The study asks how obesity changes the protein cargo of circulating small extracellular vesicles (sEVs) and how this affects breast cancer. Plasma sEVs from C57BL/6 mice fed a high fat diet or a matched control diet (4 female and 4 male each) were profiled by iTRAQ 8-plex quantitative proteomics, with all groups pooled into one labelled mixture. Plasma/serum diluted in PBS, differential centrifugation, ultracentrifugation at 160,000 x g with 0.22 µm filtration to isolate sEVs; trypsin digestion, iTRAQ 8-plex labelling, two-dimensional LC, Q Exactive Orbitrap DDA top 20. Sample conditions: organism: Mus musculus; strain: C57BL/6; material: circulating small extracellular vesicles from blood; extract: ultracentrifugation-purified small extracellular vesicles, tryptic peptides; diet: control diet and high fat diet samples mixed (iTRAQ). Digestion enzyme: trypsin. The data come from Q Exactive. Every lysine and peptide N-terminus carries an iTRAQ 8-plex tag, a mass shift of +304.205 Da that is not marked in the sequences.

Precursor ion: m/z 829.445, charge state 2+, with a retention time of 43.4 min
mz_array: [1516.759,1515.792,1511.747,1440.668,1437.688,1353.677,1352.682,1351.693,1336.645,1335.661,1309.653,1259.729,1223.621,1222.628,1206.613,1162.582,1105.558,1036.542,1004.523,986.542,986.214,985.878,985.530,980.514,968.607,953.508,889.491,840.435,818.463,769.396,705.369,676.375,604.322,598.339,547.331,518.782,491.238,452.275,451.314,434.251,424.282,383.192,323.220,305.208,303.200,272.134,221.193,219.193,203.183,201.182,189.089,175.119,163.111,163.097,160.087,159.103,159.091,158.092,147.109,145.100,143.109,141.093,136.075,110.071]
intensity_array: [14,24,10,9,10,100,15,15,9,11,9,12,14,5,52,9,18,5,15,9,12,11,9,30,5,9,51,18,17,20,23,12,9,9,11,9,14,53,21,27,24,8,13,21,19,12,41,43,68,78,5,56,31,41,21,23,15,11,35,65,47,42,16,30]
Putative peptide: FTTDAITLAMNR (99%)
Intensity explained: 27%
Cleavages seen: 9 of 11
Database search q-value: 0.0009
Order taken from the database: A9-N11
Peak labels: 175.119 y1; 491.238 y4; 604.322 y5; 705.369 y6; 818.463 y7; 889.491 y8; 1004.523 y9; 1105.558 y10; 1206.613 y11; 452.275 b1; 769.396 b4; 840.435 b5; 953.508 b6; 158.092 y1-NH3; 272.134 y2-NH3; 1036.542 b7-H2O; 424.282 a1